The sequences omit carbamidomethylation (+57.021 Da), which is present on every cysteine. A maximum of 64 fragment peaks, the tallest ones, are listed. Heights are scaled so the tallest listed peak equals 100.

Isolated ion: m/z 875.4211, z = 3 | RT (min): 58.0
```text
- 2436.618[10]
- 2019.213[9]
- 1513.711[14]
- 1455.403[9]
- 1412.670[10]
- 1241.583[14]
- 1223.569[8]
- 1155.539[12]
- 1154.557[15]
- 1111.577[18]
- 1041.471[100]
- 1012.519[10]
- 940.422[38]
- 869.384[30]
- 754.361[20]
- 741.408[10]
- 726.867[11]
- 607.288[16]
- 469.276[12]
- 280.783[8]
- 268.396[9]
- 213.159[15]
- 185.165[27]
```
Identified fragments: 607.29 y(5) | 754.36 y(6) | 869.38 y(7) | 940.42 y(8) | 1041.47 y(9) | 1154.56 y(10) | 1241.58 y(11) | 1412.67 y(13) | 1513.71 y(14) | 213.16 b(2) | 469.28 b(5) | 1012.52 b(11) | 1111.58 b(12) | 1223.57 y(11)-H2O | 185.17 a(2)
Candidates: {"VIANAASNVDGVTGNSITADFCTAQK": "90%"}
Modified residues: only the fixed ones | Theoretical neutral mass: 2623.2548 Da | Matched intensity: 82% | Bonds covered: 12 of 25 | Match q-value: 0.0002 | Protein: Probable 1,4-beta-D-glucan cellobiohydrolase A (cbhA, Q2UBM3) | Position in protein: 331-356 | Measured neutral mass: 2623.241 Da | Residues whose order the peaks leave open: V1-I2, A3-A5, A6-G11, G14-N15, C22-K26

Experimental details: The study's record names Lathyrus oleraceus and Aspergillus oryzae RIB40. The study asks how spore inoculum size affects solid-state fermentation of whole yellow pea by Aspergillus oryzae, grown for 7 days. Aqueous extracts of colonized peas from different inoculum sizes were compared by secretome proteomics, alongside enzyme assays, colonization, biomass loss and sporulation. Recorded for this sample: material: aqueous extract of colonized pea; time: 7 days; medium: whole yellow pea (solid-state fermentation). The protein sample was treated with trypsin for digestion. Acquisition instrument: Orbitrap Exploris 480.